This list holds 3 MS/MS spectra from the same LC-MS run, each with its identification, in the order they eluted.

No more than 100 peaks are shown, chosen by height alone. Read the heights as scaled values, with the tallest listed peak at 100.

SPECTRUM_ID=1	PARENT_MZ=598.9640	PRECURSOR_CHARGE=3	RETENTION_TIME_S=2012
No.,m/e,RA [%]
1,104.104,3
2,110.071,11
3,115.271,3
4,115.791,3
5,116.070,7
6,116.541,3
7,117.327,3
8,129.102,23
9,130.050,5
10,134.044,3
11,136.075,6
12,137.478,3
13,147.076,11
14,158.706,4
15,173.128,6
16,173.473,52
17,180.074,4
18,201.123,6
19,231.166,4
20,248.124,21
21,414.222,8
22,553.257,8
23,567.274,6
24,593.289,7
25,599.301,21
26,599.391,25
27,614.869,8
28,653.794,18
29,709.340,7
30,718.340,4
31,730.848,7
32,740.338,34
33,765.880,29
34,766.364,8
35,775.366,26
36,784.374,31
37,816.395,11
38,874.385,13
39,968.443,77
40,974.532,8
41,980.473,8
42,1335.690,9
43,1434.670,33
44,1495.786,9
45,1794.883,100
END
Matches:
  DGRTFYIDHNSKITQ (prob. 0.99)
Modifications: none; Bond coverage: 7 of 14; Protein: E3 ubiquitin-protein ligase NEDD4-like (NEDD4L, Q96PU5); Observed mass: 1793.870 Da; Residues whose order the peaks leave open: D1-Y6, I7-D8, N10-S11
Peak identities: 147.076 -> y1+; 248.124 -> y2+; 414.222 -> y7++; 740.338 -> b6+; 968.443 -> b8+; 553.257 -> b9++; 653.794 -> b11++; 1434.670 -> b12+; 130.050 -> y1-NH3+; 816.395 -> b14-NH3++; 593.289 -> parent-NH3+++; 1794.883 -> parent+; 110.071 -> immonium H; 136.075 -> immonium Y

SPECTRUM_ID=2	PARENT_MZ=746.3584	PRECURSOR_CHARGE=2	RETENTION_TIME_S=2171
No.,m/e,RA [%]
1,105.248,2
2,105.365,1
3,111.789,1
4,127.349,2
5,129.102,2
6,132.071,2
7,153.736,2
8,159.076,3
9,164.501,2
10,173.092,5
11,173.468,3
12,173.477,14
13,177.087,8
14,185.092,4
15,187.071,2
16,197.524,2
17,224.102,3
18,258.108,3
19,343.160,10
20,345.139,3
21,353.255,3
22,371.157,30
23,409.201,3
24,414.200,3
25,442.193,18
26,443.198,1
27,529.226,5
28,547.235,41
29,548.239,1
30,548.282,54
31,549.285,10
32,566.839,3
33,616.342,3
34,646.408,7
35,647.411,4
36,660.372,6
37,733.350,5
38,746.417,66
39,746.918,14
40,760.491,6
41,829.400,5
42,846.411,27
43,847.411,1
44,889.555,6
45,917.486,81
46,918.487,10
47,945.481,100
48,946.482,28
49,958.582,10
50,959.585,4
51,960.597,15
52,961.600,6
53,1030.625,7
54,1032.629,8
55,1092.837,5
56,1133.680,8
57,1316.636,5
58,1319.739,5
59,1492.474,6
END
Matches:
  RIYDPGGSVPSGEAS (prob. 0.90)
Modifications: none; Bond coverage: 4 of 14; Protein: TNFAIP3-interacting protein 1 (TNIP1, Q15025); Observed mass: 1490.702 Da; Residues whose order the peaks leave open: R1-D4, P5-S8, P10-E13, A14-S15
Peak identities: 177.087 -> y2+; 547.235 -> y6+; 548.282 -> b4+; 846.411 -> b8+; 945.481 -> b9+; 159.076 -> y2-H2O+; 345.139 -> y4-H2O+; 529.226 -> y6-H2O+; 917.486 -> a9+; 185.092 -> PS internal; 187.071 -> GE internal; 258.108 -> GEA internal; 371.157 -> PSGE internal; 442.193 -> PSGEA internal; 443.198 -> PSGEA internal iso1; 548.239 -> y6+ iso1; 549.285 -> b4+ iso1; 847.411 -> b8+ iso1; 918.487 -> a9+ iso1; 946.482 -> b9+ iso1

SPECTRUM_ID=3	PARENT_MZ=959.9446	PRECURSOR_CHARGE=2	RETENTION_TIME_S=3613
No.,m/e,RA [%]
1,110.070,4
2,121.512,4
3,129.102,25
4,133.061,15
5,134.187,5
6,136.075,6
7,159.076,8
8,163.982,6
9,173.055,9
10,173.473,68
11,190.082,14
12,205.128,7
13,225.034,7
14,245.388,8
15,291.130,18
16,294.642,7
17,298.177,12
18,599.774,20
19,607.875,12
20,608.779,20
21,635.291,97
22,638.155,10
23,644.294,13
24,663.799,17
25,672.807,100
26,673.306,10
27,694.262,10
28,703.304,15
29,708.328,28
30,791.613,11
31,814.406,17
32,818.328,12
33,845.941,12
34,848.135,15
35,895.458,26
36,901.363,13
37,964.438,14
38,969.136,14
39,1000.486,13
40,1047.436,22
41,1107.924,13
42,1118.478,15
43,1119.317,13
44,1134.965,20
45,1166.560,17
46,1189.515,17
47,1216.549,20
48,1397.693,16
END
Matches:
  SPIPGAGAYADDTAGAAAATGN (prob. 0.90)
Modifications: none; Bond coverage: 6 of 21; Protein: N(4)-(beta-N-acetylglucosaminyl)-L-asparaginase (AGA, P20933); Observed mass: 1917.875 Da; Residues whose order the peaks leave open: S1-I3, P4-Y9, A10-T13, A14-A19
Peak identities: 133.061 -> y1+; 190.082 -> y2+; 291.130 -> y3+; 298.177 -> b3+; 814.406 -> b9+; 1216.549 -> b13+; 173.055 -> y2-NH3+; 136.075 -> immonium Y

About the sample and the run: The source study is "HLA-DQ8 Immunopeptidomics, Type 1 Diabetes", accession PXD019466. The sample was sourced from Homo sapiens. A protease was not used on the sample before the peptides were measured. MS used: Orbitrap Fusion.